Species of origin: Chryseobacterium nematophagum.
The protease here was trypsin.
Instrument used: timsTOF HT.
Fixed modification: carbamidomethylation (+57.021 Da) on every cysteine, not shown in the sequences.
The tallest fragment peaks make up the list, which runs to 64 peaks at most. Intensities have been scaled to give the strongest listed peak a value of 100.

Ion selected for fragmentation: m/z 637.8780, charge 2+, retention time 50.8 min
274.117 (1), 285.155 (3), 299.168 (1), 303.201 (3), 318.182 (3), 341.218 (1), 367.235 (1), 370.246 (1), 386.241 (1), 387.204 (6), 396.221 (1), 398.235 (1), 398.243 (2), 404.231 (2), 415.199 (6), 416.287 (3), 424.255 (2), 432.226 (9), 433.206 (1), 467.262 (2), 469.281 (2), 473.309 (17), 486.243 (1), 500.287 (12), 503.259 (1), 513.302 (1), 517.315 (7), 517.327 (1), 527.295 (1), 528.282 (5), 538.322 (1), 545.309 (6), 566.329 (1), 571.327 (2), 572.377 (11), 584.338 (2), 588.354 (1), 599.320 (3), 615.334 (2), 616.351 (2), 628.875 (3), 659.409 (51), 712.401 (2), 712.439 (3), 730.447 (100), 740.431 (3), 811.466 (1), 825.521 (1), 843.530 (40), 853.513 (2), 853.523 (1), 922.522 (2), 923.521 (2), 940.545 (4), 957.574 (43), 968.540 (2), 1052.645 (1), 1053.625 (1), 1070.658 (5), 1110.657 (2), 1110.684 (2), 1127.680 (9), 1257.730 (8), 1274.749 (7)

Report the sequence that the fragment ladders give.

The precursor's neutral mass is 1273.741 Da, given m/z 637.8780 and charge 2+.

y ladder as read from the C-terminus, with water plus a proton (19.018) as the base:
y? 303.201: +284.183 = maybe K + R; order not shown
y? 416.287: +113.086 = L/I
y? 473.309: +57.022 = G
y? 572.377: +99.068 = V
y? 659.409: +87.032 = S
y? 730.447: +71.038 = A
y? 843.530: +113.083 = L/I
y? 957.574: +114.044 = N
y? 1070.658: +113.084 = L/I
y? 1127.680: +57.022 = G
Last y ion to MH+: 147.07 = F

b ions: N-terminus first, starting mass one proton (1.007):
b? 318.182: +317.175 = a gap of unknown composition
b? 432.226: +114.044 = N
b? 545.309: +113.083 = L/I
b? 616.351: +71.042 = A

Combined: FGLNLASVGL<gap 284.183>. These steps give only the mass of each gap. L = Leu or Ile.

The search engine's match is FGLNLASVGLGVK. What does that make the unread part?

Gap 284.183 -> GVK (284.185)
Its calculated mass is 1273.739 Da, and the precursor gives 1273.741.

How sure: 99%
Explained peaks:
m/z 285.16: internal GLN
m/z 303.20: y3
m/z 318.18: b3
m/z 341.22: internal LNL
m/z 398.24: internal GLNL
m/z 404.23: a4
m/z 415.20: b4-NH3
m/z 416.29: y4
m/z 432.23: b4
m/z 473.31: y5
m/z 517.32: a5
m/z 527.30: b5-H2O
m/z 528.28: b5-NH3
m/z 545.31: b5
m/z 572.38: y6
m/z 588.35: a6
m/z 599.32: b6-NH3
m/z 616.35: b6
m/z 628.88: prec-H2O^2
m/z 659.41: y7
m/z 712.44: y8-H2O
m/z 730.45: y8
m/z 825.52: y9-H2O
m/z 843.53: y9
m/z 940.55: y10-NH3
m/z 957.57: y10
m/z 1052.65: y11-H2O
m/z 1053.63: y11-NH3
m/z 1070.66: y11
m/z 1110.66: y12-NH3
m/z 1127.68: y12
m/z 1274.75: prec